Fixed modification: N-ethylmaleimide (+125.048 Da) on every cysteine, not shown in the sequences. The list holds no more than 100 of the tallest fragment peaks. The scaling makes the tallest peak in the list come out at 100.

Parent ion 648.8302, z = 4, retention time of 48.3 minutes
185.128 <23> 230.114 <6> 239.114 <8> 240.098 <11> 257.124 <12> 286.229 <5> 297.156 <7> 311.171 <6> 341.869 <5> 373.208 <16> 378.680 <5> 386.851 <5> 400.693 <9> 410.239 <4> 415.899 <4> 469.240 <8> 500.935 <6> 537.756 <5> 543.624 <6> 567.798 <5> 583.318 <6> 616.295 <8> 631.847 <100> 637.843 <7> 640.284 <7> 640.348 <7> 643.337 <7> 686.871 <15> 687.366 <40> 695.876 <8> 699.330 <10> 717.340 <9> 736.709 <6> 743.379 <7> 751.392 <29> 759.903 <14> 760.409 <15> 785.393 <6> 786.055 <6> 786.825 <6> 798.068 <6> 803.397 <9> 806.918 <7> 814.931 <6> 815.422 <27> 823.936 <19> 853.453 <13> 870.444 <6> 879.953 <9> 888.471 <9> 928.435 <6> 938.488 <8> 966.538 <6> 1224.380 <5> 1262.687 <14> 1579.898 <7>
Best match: LAGSGTETTQQQQPAQLHSQKPEK [good, 90%]
Modifications: none; Molecular formula: C108H178N34O40; Precursor error: -0.9 ppm; Bond coverage: 11 of 23; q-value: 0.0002; Protein: Survival of motor neuron-related-splicing factor 30 (Tdrd3, Q9VUH8); Observed mass: 2591.292 Da; Order not shown by the fragments: L1-A2, G3-E7, T9-Q10, A15-Q16, H18-K21, P22-K24
Assignments: {"185.128": "b2", "230.114": "internal-TQ", "257.124": "internal-QQ", "297.156": "internal-QPA", "311.171": "b4-H2O", "373.208": "y3", "410.239": "internal-PAQL", "469.240": "b6-H2O", "583.318": "y10++", "616.295": "b7", "631.847": "y11++", "686.871": "y12-H2O++", "687.366": "y12-NH3++", "695.876": "y12++", "699.330": "b8-H2O", "717.340": "b8", "751.392": "y13-NH3++", "759.903": "y13++", "760.409": "y13++ M+1", "803.397": "y22+++", "814.931": "y14-H2O++", "815.422": "y14-NH3++", "823.936": "y14++", "853.453": "y7", "928.435": "b10-H2O", "938.488": "y16++", "966.538": "y8", "1262.687": "y11"}

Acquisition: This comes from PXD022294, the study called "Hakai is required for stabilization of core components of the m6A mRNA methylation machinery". Taxonomy: Drosophila melanogaster. Conditions of this sample: strain: S2R+; material: cells; genotype: control knockdown (lacZ dsRNA). The enzyme used for digestion was trypsin. Acquired on Q Exactive Plus with HCD.